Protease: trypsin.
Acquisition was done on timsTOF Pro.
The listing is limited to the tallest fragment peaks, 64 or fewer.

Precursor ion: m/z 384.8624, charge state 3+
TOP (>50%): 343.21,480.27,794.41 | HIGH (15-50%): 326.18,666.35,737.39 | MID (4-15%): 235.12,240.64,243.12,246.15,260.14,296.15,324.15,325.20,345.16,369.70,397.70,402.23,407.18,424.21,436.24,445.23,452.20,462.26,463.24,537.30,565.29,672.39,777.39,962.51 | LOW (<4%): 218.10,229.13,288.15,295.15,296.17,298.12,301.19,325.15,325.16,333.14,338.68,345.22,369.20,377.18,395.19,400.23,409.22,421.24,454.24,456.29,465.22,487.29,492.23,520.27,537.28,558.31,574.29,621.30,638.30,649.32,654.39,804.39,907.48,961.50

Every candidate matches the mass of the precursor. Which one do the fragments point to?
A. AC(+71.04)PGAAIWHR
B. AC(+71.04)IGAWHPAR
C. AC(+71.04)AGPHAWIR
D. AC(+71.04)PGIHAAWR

Result: B, AC(+71.04)IGAWHPAR. Matched b and y ions per candidate: 2 for A, 11 for B, 2 for C and 2 for D.

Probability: 99%
Peak annotations:
mz,ion
246.15,y2
343.21,y3
480.27,y4
240.64,y4^2
666.35,y5
737.39,y6
369.20,y6^2
794.41,y7
397.70,y7^2
907.48,y8
454.24,y8^2
229.13,y2-NH3
325.20,y3-H2O
326.18,y3-NH3
462.26,y4-H2O
463.24,y4-NH3
649.32,y5-NH3
325.16,y5-NH3^2
777.39,y7-NH3
218.10,a2
235.12,HP internal
345.16,C(+71.04)IG internal
452.20,GAWH internal